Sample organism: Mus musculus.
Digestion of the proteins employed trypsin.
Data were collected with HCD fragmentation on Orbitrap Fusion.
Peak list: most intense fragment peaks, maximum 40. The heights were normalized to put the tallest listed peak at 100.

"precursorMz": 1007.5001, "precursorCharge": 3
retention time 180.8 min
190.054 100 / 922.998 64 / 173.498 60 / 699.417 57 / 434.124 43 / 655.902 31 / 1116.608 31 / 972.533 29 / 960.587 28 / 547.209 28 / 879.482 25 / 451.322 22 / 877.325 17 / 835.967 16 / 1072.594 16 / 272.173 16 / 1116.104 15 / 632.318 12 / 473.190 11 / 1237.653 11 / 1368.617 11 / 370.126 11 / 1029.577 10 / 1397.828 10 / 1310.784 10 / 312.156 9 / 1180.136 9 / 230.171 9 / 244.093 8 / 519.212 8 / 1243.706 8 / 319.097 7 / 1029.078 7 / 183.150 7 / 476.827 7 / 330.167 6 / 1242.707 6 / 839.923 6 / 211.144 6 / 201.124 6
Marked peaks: 451.322 -> y1; 960.587 -> y6; 1310.784 -> y9; 655.902 -> y9(2+); 1397.828 -> y10; 699.417 -> y10(2+); 835.967 -> y13(2+); 879.482 -> y14(2+); 922.998 -> y15(2+); 972.533 -> y16(2+); 1029.078 -> y17(2+); 1072.594 -> y18(2+); 1116.104 -> y19(2+); 1180.136 -> y20(2+); 1237.653 -> y21(2+); 190.054 -> b1; 319.097 -> b2; 434.124 -> b3; 547.209 -> b4; 877.325 -> b7; 370.126 -> b3-CH4SO; 519.212 -> a4; 201.124 -> internal-SL; 244.093 -> internal-DQ; 473.190 -> internal-EDID; 1029.577 -> y17(2+) 13C; 1116.608 -> y19(2+) 13C
Leading candidate: (ac)-M(ox)EDIDQSSLVSSSADSPPRPPPAFK(tmtpro) 99%
Matched intensity: 79%; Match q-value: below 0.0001; Protein's organism: Mus musculus; Precursor neutral mass: 3019.478 Da